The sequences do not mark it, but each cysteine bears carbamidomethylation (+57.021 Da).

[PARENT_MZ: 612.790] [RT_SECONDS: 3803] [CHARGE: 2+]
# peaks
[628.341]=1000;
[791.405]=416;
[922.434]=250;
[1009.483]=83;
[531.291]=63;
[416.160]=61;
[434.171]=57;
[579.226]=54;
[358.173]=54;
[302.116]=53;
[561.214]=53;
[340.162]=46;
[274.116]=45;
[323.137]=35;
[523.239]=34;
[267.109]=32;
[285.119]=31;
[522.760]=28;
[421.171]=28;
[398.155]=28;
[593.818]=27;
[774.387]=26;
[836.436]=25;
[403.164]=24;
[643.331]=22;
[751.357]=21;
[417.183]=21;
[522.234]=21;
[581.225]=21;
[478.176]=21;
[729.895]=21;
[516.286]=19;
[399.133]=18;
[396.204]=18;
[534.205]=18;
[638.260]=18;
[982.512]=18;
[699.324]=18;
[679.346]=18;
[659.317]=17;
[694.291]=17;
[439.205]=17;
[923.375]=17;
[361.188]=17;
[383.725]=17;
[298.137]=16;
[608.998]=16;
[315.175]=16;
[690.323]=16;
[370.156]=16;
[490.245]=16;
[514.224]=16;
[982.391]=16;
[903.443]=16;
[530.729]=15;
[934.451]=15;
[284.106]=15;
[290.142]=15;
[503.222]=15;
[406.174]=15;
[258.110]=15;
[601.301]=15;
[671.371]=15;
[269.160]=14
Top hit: GGTSMYPGIADR
Reliability: almost certain
Other possibilities: none
Mods: none
Theoretical neutral mass: 1223.5605 Da
Share of listed intensity explained: 65%
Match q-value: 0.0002
Neutral mass: 1223.565 Da
Order not shown by the fragments: G1-T3, G8-I9, D11-R12
Annotated peaks: b4-H2O at 285.119, y2 at 290.142, y3 at 361.188, y7^2 at 396.204, a5 at 406.174, b5-H2O at 416.160, b5 at 434.171, y5 at 531.291, b6-H2O at 579.226, y6 at 628.341, b7 at 694.291, y7-NH3 at 774.387, y7 at 791.405, y8 at 922.434, y9 at 1009.483

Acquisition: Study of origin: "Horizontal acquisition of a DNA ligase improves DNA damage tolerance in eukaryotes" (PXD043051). Material from Adineta vaga was analysed. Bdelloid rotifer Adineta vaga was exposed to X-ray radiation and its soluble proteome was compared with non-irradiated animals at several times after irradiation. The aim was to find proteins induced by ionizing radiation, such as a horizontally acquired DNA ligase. Recorded for this sample: material: whole animal soluble protein extract. Proteins were digested with trypsin. Measured on timsTOF Pro.